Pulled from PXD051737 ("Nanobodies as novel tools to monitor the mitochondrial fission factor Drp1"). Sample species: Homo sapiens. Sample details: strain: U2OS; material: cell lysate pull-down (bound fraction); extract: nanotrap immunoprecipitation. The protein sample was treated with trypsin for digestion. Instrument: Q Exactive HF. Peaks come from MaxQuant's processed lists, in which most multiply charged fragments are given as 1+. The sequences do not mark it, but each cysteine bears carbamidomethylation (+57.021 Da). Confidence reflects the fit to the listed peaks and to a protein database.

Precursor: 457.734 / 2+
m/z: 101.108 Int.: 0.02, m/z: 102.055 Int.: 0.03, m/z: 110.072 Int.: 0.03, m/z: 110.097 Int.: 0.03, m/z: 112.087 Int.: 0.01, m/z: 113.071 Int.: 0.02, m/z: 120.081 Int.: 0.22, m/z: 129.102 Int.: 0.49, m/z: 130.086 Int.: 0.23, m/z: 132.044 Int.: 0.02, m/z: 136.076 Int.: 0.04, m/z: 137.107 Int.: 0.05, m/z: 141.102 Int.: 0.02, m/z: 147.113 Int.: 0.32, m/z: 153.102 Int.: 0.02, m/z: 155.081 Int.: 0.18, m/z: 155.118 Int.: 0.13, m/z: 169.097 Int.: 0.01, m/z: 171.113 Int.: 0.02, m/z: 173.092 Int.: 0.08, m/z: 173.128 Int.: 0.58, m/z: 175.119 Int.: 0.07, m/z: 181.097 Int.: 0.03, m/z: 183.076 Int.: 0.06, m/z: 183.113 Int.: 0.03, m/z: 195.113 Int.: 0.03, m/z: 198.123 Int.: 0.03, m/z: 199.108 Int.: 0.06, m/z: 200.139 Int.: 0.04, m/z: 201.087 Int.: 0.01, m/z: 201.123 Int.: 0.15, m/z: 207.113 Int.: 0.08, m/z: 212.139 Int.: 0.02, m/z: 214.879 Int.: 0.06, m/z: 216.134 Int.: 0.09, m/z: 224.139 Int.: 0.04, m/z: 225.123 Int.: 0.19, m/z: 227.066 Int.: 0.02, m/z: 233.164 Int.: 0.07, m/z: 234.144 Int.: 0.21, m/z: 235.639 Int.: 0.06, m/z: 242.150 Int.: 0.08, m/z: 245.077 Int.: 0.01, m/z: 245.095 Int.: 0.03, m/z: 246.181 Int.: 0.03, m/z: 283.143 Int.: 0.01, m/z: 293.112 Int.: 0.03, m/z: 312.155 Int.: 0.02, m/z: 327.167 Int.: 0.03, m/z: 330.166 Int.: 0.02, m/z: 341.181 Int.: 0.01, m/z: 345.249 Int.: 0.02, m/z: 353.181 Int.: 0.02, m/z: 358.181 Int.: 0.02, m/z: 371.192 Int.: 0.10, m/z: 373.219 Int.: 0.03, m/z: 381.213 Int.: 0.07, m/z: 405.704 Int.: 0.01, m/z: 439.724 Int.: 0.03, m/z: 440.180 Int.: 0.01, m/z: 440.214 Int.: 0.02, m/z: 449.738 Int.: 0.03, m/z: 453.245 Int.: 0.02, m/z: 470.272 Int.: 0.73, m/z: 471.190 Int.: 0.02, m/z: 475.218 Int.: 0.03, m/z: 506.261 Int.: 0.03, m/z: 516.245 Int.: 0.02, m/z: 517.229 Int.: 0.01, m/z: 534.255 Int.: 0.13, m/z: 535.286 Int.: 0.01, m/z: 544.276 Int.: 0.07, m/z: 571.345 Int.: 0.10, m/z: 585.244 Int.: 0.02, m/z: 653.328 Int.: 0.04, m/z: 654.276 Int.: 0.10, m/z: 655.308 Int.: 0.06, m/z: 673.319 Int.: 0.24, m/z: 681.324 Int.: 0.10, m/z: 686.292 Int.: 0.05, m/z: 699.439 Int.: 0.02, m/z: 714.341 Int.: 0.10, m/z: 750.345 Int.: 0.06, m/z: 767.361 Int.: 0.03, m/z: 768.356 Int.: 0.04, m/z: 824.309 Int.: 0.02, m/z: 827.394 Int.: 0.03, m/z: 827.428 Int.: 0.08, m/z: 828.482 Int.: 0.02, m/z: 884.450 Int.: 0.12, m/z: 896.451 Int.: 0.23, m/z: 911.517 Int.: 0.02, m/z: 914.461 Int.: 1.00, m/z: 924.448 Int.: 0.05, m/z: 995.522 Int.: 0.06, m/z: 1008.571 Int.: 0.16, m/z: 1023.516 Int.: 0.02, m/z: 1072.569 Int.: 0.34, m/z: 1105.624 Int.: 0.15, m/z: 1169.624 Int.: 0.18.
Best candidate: (+26.02)-SKEYFSK
Confidence in the match: probable
Modified residues: an acetaldehyde adduct on the N-terminus | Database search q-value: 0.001 | Order not shown by the fragments: S1-K2
Peak assignments: [(147.113, "y(1)"), (234.144, "y(2)"), (381.213, "y(3)"), (544.276, "y(4)"), (673.319, "y(5)"), (242.150, "b(2)"), (371.192, "b(3)"), (534.255, "b(4)"), (681.324, "b(5)"), (768.356, "b(6)"), (129.102, "y(1)-H2O"), (130.086, "y(1)-NH3"), (216.134, "y(2)-H2O"), (655.308, "y(5)-H2O"), (224.139, "b(2)-H2O"), (225.123, "b(2)-NH3"), (353.181, "b(3)-H2O"), (516.245, "b(4)-H2O"), (517.229, "b(4)-NH3"), (750.345, "b(6)-H2O"), (506.261, "a(4)"), (653.328, "a(5)"), (914.461, "precursor"), (440.180, "internal EYF"), (101.108, "Imm-K"), (102.055, "Imm-E"), (120.081, "Imm-F"), (136.076, "Imm-Y")]